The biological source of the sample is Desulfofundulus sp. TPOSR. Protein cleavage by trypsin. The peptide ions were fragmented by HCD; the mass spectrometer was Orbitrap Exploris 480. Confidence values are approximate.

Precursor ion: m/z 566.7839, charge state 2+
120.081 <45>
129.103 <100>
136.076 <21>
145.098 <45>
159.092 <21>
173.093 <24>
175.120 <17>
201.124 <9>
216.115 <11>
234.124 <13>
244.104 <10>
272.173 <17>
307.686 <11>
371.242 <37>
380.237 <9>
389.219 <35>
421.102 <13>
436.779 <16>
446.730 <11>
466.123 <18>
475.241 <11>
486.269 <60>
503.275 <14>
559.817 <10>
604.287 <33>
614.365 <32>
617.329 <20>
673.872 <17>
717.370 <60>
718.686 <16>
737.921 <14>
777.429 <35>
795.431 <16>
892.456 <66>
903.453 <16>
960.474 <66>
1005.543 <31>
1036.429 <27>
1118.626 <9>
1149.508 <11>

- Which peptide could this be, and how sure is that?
  TAGWLENWR
Posterior probability: 99%

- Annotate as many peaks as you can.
  175.120: y1, 475.241: y3, 604.287: y4, 717.370: y5, 903.453: y6, 960.474: y7, 173.093: b2, 145.098: a2, 159.092: imm(W)